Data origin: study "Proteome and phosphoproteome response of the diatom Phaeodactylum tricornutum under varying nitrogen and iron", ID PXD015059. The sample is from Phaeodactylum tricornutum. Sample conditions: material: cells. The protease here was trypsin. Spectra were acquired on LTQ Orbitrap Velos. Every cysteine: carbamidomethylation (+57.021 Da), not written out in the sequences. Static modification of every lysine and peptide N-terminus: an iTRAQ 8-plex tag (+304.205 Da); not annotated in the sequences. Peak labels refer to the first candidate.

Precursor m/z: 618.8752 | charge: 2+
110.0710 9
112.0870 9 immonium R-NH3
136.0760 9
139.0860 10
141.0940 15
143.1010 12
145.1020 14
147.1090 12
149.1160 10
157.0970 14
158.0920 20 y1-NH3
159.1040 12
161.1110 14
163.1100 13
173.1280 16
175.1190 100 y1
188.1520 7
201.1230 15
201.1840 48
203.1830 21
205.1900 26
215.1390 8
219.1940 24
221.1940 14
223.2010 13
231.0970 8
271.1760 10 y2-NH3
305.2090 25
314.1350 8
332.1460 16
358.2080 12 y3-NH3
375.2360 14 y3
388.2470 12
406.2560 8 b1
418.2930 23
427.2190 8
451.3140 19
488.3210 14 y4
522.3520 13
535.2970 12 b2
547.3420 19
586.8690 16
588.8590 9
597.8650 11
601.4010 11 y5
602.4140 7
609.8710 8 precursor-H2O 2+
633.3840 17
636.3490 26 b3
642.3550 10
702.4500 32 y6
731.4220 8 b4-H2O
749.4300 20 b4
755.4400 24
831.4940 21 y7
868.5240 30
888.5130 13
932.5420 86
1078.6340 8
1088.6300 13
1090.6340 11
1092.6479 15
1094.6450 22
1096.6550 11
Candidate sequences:
1. TETLLSLR (confidence 99%)
Modified residues: only the fixed ones | Error: -2.7 ppm | Intensity explained: 29% | Bonds covered: 6 of 7 | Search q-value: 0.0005 | Order not shown by the fragments: S6-L7